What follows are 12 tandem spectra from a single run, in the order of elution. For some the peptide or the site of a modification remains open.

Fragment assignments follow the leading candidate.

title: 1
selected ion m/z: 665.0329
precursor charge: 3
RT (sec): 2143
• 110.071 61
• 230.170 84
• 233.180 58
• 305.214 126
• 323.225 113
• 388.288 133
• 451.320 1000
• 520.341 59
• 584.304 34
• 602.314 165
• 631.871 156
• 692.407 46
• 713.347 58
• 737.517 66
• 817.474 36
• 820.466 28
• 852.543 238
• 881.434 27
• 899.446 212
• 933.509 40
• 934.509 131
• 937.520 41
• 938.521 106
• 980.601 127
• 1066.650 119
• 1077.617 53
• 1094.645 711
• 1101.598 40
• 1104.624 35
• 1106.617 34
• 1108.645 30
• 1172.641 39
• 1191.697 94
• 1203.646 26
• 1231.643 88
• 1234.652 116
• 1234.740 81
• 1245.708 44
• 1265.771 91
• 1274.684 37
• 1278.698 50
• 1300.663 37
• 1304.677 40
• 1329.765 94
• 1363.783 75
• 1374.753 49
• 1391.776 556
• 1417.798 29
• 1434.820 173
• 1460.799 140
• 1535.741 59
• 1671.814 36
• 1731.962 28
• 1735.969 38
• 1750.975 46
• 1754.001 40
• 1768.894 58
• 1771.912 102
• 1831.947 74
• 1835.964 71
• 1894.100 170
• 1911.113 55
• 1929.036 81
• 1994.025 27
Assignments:
y(1) +K(tmtpro)	451.320
y(2) +C(triox)	602.314
y(5) +PAE	899.446
b(1) +(tmtpro)-K(tmtpro)	737.517
b(2) +D	852.543
b(3) +Q	980.601
b(4) +N	1094.645
b(5) +P	1191.697
b(6)++ +A	631.871
b(7) +E	1391.776
y(2)-H2O	584.304
y(3)-H2O	713.347
y(5)-H2O	881.434
b(4)-NH3	1077.617
b(6)-NH3	1245.708
b(7)-NH3	1374.753
a(4)	1066.650
a(7)	1363.783
intact tag	305.214
Hits:
  (tmtpro)-K(tmtpro)DQNPAEC(triox)K(tmtpro) | 90%
PTMs: a TMTpro tag on the N-terminus, a TMTpro tag on K1, trioxidation on C8 and a TMTpro tag on K9
Chemical formula: C65[13C]21H144N16[15N]6O28S
Calculated monoisotopic mass: 1992.0768 Da
Precursor error: +0.0 ppm

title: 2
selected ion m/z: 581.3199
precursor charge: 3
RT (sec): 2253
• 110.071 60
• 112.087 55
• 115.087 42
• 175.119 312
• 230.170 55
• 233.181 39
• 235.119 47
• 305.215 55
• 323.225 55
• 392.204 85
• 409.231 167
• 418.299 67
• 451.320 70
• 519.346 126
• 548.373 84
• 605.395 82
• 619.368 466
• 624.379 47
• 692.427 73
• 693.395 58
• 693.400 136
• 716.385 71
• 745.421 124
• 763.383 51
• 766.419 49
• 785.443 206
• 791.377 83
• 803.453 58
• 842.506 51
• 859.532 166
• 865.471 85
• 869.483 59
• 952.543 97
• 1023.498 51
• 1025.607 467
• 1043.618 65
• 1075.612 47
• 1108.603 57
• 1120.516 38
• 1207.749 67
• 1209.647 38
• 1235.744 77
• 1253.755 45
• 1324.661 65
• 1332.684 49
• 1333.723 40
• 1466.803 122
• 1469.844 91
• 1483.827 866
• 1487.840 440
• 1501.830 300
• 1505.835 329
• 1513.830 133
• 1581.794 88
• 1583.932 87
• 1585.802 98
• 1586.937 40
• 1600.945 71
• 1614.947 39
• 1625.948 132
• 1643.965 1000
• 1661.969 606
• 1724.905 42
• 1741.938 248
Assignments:
y(1) +R	175.119
y(3) +PH	409.231
y(5) +PL	619.368
y(11)	1324.661
b(1) +(tmtpro)-L	418.299
b(2) +T	519.346
b(5) +PSR	859.532
b(9)	1333.723
y(3)-NH3	392.204
y(7)-H3PO4	785.443
b(5)-NH3	842.506
b(7)-H3PO4	1025.607
b(9)-H3PO4	1235.744
b(11)-H3PO4	1469.844
prec	1741.938
imm. H	110.071
imm. R-NH3	112.087
intact tag	305.215
Hits:
  (tmtpro)-LTPSRPS(ph)PLPHR | 99%
PTMs: a TMTpro tag on the N-terminus and phosphorylation on S7
Chemical formula: C68[13C]7H126N21[15N]2O22P
Calculated monoisotopic mass: 1740.9361 Da
Precursor error: +1.0 ppm
From protein: KH domain-containing, RNA-binding, signal transduction-associated protein 1 (Khdrbs1, Q91V33)

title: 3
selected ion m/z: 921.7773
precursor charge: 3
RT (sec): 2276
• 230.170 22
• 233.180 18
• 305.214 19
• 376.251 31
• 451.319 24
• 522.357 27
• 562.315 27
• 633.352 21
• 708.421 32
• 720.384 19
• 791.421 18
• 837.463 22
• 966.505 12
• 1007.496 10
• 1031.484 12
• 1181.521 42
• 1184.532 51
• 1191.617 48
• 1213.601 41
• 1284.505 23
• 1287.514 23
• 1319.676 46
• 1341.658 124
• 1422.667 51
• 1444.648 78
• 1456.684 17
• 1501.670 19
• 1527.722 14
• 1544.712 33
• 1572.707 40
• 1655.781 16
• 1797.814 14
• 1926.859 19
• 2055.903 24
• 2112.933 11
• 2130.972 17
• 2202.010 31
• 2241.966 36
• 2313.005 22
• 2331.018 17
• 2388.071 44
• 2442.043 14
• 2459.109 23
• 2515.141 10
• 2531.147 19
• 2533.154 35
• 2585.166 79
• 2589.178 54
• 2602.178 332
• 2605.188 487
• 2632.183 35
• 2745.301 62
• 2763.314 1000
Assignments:
y(1) +K(tmtpro)	451.319
y(2) +A	522.357
y(4) +GE	708.421
y(5) +E	837.463
y(6) +E	966.505
y(8) +PQ	1191.617
y(10) +GA	1319.676
y(11) +D(na)	1456.684
y(12) +A	1527.722
y(14) +GA	1655.781
y(19)	2130.972
y(20) +A	2202.010
y(22) +GE	2388.071
b(1) +(tmtpro)-A	376.251
b(3) +GE	562.315
b(4) +A	633.352
b(5) +S	720.384
b(6) +A	791.421
b(8) +ES	1007.496
b(13)	1444.648
b(14) +G	1501.670
b(15) +A	1572.707
b(17) +PQ	1797.814
b(18) +E	1926.859
b(19) +E	2055.903
b(20) +G	2112.933
b(21) +E	2241.966
b(22) +A	2313.005
a(15)	1544.712
prec	2763.314
intact tag	305.214
Hits:
  (tmtpro)-AGEASAESTGAADGAPQEEGEAK(tmtpro) + a sodium ion in place of a proton (+21.982 Da) (site open) | 90%
From protein: Brain acid soluble protein 1 (Basp1, Q05175)

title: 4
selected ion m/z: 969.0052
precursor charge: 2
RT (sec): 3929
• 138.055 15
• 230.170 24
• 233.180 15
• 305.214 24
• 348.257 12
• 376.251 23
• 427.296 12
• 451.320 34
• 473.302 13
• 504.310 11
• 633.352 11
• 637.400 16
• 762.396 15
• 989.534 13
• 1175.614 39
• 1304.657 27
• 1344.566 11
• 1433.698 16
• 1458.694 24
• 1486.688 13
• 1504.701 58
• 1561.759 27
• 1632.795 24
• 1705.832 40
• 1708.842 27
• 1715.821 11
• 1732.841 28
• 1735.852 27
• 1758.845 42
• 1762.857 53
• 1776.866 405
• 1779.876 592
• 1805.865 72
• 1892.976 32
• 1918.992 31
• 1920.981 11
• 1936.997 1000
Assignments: none made
Hits: unassigned

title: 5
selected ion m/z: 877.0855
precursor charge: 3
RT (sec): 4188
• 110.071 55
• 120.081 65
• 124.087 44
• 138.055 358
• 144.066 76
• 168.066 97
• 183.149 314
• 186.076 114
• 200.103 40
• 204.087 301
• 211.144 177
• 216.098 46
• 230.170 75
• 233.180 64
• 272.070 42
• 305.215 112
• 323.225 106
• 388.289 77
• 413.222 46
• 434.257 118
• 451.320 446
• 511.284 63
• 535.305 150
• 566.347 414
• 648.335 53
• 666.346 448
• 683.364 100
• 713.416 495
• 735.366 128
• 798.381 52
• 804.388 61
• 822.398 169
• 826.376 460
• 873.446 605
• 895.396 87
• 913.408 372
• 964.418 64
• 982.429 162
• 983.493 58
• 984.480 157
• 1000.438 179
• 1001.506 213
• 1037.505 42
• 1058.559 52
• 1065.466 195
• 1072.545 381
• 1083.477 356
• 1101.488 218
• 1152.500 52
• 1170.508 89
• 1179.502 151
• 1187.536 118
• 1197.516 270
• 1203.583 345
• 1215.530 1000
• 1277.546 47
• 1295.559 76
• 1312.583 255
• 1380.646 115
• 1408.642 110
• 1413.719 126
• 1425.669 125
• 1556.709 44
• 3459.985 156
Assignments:
y(1) +K(tmtpro)	451.320
y(2) +D	566.347
y(3) +F	713.416
y(4) +C(cam)	873.446
y(5) +Q	1001.506
y(6) +A	1072.545
y(7) +M	1203.583
y(9) +PI	1413.719
b(1) +(tmtpro)-E	434.257
b(2) +T	535.305
b(3) +M	666.346
b(4) +C(cam)	826.376
b(5) +S	913.408
b(6) +S	1000.438
b(7) +T	1101.488
b(8) +N	1215.530
b(9) +P	1312.583
b(10) +I	1425.669
b(11) +M	1556.709
y(5)-H2O	983.493
y(5)-NH3	984.480
b(3)-H2O	648.335
b(5)-H2O	895.396
b(6)-H2O	982.429
b(7)-H2O	1083.477
b(8)-H2O	1197.516
b(9)-NH3	1295.559
b(10)-NH3	1408.642
a(4)	798.381
a(8)	1187.536
internal-PI-CO	183.149
internal-AQ	200.103
internal-PI	211.144
internal-TN	216.098
internal-PIMA	413.222
imm. F	120.081
intact tag	305.215
Hits:
  (tmtpro)-ETMC(cam)SSTNPIMAQC(cam)FDK(tmtpro) selected as M+1 | 99%
PTMs: a TMTpro tag on the N-terminus, carbamidomethylation on C4, carbamidomethylation on C14 and a TMTpro tag on K17
Chemical formula: C97[13C]14H180N24[15N]4O36S4
Calculated monoisotopic mass: 2627.2349 Da
From protein: Unconventional myosin-Ic (Myo1c, Q63355)

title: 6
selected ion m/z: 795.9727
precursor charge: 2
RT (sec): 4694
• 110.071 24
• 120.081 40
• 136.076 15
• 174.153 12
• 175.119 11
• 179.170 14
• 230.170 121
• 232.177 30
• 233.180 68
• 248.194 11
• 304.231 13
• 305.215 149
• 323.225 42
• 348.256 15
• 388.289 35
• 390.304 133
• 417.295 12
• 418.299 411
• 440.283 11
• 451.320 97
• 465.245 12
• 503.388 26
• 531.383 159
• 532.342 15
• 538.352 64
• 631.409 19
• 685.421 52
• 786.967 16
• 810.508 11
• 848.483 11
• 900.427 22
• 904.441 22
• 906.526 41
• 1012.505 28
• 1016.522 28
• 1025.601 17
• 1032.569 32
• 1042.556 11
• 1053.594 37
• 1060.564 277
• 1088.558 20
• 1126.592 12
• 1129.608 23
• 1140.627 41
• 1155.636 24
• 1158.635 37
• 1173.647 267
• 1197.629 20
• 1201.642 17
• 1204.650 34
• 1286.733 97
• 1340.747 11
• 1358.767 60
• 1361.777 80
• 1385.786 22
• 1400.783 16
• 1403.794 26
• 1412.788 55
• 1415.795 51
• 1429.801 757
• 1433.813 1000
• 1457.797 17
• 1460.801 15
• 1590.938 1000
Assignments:
y(1) +K(tmtpro)	451.320
y(2) +S	538.352
y(3) +F	685.421
y(4) +Y	848.483
y(6) +ET(-h2o)	1060.564
y(7) +I	1173.647
b(1) +(tmtpro)-L	418.299
b(2) +I	531.383
b(5) +ET(-h2o)Y	906.526
b(6) +F	1053.594
b(7) +S	1140.627
y(6)-H2O	1042.556
y(7)-H2O	1155.636
a(1)	390.304
a(2)	503.388
a(6)	1025.601
prec-H2O++	786.967
prec	1590.938
imm. F	120.081
imm. Y	136.076
intact tag	305.215
Hits:
  (tmtpro)-LIET(-h2o)YFSK(tmtpro) | 60%
  (tmtpro)-LIE(-h2o)TYFSK(tmtpro) | 25%

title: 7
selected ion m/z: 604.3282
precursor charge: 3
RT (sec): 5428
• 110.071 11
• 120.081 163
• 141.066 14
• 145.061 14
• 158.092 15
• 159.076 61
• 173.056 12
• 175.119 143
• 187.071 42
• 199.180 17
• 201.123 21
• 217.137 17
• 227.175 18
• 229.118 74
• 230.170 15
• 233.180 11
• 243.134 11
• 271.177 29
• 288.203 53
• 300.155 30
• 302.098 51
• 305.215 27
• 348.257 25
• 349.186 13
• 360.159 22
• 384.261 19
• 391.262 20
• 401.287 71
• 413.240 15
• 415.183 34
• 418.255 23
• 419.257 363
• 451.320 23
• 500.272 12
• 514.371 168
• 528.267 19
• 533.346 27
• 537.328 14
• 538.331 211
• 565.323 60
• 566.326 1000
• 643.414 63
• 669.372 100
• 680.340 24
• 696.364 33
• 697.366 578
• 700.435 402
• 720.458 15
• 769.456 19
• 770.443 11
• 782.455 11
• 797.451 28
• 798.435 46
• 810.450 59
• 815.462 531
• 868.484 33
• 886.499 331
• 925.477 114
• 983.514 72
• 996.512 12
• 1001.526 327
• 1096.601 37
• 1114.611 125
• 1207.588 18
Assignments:
y(1) +R	175.119
y(2) +I	288.203
y(3) +L	401.287
y(4) +L	514.371
y(5) +E	643.414
y(6) +G	700.435
y(7) +N(deam)	815.462
y(8) +A	886.499
y(9) +D	1001.526
y(10) +L	1114.611
b(1) +(tmtpro)-N	419.257
b(2) +F	566.326
b(3) +M	697.366
b(4) +L	810.450
b(5) +D	925.477
b(6) +A	996.512
y(1)-NH3	158.092
y(2)-NH3	271.177
y(3)-NH3	384.261
y(7)-H2O	797.451
y(7)-NH3	798.435
y(8)-H2O	868.484
y(9)-H2O	983.514
y(10)-H2O	1096.601
b(3)-NH3	680.340
a(1)	391.262
a(2)	538.331
a(3)	669.372
a(4)	782.455
internal-N(deam)G-CO	145.061
internal-DA-CO	159.076
internal-N(deam)G	173.056
internal-DA	187.071
internal-LL-CO	199.180
internal-LD-CO	201.123
internal-LL	227.175
internal-LD	229.118
internal-EL	243.134
internal-LDA	300.155
internal-DAN(deam)	302.098
internal-MLD	360.159
internal-GELL	413.240
internal-LDAN(deam)	415.183
imm. F	120.081
intact tag	305.215
Hits:
  (tmtpro)-NFMLDAN(deam)GELLIR | 99%
PTMs: a TMTpro tag on the N-terminus and deamidation on N7
Chemical formula: C74[13C]7H132N18[15N]2O24S
Calculated monoisotopic mass: 1809.9620 Da
Precursor error: +0.4 ppm
From protein: Contactin-1 (Cntn1, Q63198)

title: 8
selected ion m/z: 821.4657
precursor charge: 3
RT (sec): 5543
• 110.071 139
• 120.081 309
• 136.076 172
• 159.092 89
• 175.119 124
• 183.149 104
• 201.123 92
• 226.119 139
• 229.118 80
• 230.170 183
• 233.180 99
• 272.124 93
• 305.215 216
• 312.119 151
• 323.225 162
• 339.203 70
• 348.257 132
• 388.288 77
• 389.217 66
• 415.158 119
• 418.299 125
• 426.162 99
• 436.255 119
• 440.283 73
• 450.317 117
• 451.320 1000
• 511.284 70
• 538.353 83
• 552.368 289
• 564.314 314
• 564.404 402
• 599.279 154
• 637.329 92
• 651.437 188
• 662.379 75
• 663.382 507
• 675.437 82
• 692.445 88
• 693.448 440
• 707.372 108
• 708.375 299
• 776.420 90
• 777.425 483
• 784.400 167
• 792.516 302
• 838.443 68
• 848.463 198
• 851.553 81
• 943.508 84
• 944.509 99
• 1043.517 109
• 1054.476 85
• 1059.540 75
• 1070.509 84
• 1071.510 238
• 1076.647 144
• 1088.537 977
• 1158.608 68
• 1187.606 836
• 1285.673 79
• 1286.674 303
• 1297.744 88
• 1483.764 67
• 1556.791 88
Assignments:
y(1) +K(tmtpro)	451.320
y(2) +I	564.404
y(3) +E	693.448
y(4) +V	792.516
b(1) +(tmtpro)-M	436.255
b(2) +Q	564.314
b(3) +V	663.382
b(4) +N	777.425
b(5) +A	848.463
b(7) +E(-h2o)E	1088.537
b(8) +V	1187.606
b(9) +V	1286.674
y(3)-H2O	675.437
b(7)-NH3	1071.510
internal-EV-CO	201.123
internal-EV	229.118
internal-VGD	272.124
internal-AE(-h2o)E	312.119
internal-NAE(-h2o)E	426.162
intact tag	305.215
Hits:
  (tmtpro)-MQVNAE(-h2o)EVVVGDLVEIK(tmtpro) | 45%
  (tmtpro)-MQVNAEE(-h2o)VVVGDLVEIK(tmtpro) | 45%
From protein: Sodium/potassium-transporting ATPase subunit alpha-3 (Atp1a3, P06687)

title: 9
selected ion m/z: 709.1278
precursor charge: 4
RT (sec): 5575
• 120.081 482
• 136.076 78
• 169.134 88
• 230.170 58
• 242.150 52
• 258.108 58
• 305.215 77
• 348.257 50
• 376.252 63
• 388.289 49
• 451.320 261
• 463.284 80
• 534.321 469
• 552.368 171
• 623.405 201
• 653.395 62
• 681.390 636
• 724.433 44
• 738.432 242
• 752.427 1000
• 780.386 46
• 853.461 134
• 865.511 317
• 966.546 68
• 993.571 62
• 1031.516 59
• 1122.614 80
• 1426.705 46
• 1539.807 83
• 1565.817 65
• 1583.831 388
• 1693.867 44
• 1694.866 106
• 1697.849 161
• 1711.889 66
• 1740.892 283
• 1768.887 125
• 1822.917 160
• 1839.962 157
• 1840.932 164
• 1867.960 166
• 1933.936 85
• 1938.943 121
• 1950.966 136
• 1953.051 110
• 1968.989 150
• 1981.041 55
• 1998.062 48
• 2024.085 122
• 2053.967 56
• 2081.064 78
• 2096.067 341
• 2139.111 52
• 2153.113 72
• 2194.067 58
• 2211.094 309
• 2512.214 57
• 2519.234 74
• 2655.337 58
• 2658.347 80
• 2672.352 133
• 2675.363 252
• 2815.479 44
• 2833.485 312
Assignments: none made
Hits: unknown

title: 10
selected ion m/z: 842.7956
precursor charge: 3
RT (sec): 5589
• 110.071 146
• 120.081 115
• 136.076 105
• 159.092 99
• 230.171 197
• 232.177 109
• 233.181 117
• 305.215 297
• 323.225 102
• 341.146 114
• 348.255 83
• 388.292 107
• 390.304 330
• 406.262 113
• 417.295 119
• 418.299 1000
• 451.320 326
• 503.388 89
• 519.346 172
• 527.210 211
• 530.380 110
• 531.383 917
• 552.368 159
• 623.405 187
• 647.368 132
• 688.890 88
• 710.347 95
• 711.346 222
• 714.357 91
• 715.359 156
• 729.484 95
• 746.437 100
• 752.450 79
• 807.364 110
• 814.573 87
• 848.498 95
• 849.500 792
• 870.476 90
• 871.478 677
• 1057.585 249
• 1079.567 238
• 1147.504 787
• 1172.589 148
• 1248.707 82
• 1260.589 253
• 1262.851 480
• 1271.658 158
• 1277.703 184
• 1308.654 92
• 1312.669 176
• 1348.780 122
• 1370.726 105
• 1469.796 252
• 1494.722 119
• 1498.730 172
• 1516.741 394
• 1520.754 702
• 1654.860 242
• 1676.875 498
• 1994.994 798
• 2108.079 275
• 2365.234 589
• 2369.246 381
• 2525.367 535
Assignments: none made
Hits: unassigned

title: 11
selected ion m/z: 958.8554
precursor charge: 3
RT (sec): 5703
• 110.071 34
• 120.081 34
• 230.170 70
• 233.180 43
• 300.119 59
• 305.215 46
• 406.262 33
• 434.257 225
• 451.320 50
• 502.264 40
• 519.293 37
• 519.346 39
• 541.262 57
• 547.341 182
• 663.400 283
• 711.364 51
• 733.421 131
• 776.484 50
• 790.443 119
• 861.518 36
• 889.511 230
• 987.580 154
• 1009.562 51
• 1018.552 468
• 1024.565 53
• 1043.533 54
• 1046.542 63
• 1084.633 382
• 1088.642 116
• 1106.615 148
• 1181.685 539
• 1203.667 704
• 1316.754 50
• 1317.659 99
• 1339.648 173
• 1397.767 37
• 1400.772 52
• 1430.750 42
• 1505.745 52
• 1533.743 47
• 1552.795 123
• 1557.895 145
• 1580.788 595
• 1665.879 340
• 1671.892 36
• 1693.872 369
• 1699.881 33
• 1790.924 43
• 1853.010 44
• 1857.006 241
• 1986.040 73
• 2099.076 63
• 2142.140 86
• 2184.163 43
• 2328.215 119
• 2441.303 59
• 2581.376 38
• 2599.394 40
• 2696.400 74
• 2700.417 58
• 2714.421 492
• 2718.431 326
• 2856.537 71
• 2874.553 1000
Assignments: none made
Hits: unknown

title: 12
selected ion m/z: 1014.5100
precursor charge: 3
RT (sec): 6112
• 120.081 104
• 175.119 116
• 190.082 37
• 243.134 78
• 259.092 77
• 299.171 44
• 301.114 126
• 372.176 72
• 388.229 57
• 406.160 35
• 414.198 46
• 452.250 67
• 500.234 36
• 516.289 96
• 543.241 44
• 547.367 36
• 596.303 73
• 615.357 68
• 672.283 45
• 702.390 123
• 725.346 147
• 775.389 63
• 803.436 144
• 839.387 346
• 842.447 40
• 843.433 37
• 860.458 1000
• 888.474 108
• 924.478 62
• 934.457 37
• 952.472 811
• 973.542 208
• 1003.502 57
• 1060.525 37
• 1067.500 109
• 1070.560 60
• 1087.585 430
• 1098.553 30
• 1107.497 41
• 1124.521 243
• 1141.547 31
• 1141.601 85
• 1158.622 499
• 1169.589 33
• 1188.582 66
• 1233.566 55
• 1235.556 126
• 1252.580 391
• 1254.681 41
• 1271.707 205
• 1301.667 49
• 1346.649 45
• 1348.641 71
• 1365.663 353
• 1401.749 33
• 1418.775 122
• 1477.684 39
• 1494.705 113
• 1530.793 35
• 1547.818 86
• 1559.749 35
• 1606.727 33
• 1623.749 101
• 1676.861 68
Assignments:
y(1) +R	175.119
y(3) +NV	388.229
y(4) +Q	516.289
y(5) +V	615.357
y(6) +S	702.390
y(7) +T	803.436
y(8) +G	860.458
y(9) +I	973.542
y(10) +N	1087.585
y(11) +A	1158.622
y(12) +L	1271.707
y(13) +F	1418.775
y(14) +E	1547.818
y(15) +E	1676.861
b(1) +(tmtpro)-M(ox)	452.250
b(3) +GS	596.303
b(4) +E	725.346
b(5) +N	839.387
b(6) +L	952.472
b(7) +N(deam)	1067.500
b(8) +G	1124.521
b(9) +Q	1252.580
b(10) +L	1365.663
b(11) +E	1494.705
b(12) +E	1623.749
y(8)-H2O	842.447
y(8)-NH3	843.433
y(10)-NH3	1070.560
y(11)-NH3	1141.601
y(12)-NH3	1254.681
y(13)-NH3	1401.749
y(14)-NH3	1530.793
b(5)-CH4SO	775.389
b(6)-CH4SO	888.474
b(6)-H2O	934.457
b(7)-CH4SO	1003.502
b(8)-CH4SO	1060.525
b(8)-NH3	1107.497
b(9)-CH4SO	1188.582
b(9)-NH3	1235.556
b(10)-CH4SO	1301.667
b(10)-NH3	1348.641
b(11)-NH3	1477.684
b(12)-CH4SO	1559.749
b(12)-NH3	1606.727
a(6)	924.478
internal-LE	243.134
internal-EE	259.092
internal-GQL	299.171
internal-N(deam)GQ	301.114
internal-LEE	372.176
internal-EEF	406.160
internal-LN(deam)GQ	414.198
internal-QLEE	500.234
imm. F	120.081
Hits:
  (tmtpro)-M(ox)GSENLN(deam)GQLEEFLANIGTSVQNVR | 99%
PTMs: a TMTpro tag on the N-terminus, oxidation on M1 and deamidation on N7
Chemical formula: C122[13C]7H210N34[15N]2O46S
Calculated monoisotopic mass: 3040.5096 Da
Precursor error: -0.5 ppm
From protein: Adaptor protein, phosphotyrosine interacting with PH domain and leucine zipper 1 (Appl1, A0ABK0M7T7)

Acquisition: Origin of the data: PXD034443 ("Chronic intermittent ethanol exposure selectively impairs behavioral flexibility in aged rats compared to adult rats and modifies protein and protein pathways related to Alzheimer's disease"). This sample is of Rattus norvegicus origin. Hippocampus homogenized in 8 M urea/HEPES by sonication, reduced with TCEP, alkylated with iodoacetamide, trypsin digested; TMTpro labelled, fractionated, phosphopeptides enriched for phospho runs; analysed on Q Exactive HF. Experimental condition: material: hippocampus; time: aged (70 weeks old at start); tmt mix: ethanol gavage and water gavage rats; fraction: 1. For digestion, trypsin was used. Spectra from Q Exactive HF.